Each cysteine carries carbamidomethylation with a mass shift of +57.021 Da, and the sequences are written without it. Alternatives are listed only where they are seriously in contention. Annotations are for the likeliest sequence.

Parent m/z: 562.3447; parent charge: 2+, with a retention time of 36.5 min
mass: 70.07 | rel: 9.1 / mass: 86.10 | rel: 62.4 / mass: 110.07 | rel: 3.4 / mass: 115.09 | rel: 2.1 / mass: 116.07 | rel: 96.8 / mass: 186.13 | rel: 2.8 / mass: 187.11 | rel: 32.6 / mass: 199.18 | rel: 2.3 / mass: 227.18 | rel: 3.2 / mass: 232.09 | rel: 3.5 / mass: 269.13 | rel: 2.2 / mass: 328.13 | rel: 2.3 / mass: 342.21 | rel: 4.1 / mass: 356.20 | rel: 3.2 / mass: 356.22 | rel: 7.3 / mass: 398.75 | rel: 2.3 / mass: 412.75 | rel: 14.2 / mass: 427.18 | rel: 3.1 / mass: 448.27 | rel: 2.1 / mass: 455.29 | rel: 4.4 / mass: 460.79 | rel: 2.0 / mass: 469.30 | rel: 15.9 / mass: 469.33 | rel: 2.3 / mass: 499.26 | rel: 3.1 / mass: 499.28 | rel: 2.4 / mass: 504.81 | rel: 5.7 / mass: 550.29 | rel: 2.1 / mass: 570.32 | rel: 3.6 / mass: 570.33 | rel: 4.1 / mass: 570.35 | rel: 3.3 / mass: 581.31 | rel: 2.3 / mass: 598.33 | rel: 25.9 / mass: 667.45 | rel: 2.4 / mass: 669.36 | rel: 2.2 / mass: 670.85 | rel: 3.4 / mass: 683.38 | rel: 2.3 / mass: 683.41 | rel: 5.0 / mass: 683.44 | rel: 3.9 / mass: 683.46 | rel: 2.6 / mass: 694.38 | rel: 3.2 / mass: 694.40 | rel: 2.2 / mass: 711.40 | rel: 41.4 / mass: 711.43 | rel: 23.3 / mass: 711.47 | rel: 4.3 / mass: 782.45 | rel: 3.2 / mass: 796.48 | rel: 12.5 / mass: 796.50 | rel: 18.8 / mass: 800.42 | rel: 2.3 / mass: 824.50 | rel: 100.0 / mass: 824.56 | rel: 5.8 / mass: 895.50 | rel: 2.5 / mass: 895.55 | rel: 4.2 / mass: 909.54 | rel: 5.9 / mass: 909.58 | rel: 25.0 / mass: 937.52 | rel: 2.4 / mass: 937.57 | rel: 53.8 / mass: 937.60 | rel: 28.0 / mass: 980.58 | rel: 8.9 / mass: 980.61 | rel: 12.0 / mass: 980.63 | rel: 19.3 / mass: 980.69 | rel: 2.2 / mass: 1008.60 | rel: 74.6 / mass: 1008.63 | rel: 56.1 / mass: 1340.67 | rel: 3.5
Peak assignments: y2+ 187.11, b4+ 499.26, b5+ 598.33, b7+ 824.50, b7++ 412.75, b8+ 937.57, b8++ 469.30, b9+ 1008.63, b9++ 504.81, b2-NH3+ 269.13, b5-NH3+ 581.31, b6-NH3+ 694.38, a5+ 570.33, a7+ 796.50, LL-CO internal 199.18, LL internal 227.18, P immonium 70.07, L/I immonium 86.10
Leading candidate: ERVNVLLLAP (strong)
PTMs: none
Calculated monoisotopic mass: 1122.6761 Da
Bond coverage: 5 of 9
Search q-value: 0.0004
Protein: Superoxide dismutase (SGL43_01606, A0ABM9GUY5)
Residues: 204-213
Species: Streptomyces globisporus
Order not fixed by the main ion series: E1-N4

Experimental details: organism=Streptomyces globisporus. Sample conditions: material: mycelium; setting: rhizosphere isolate of wild medicinal plants; medium: ISP-4 broth; time: 3 days growth; extract: intracellular proteins, tryptic digest. The peptides result from digestion with trypsin. Instrument = TripleTOF 5600.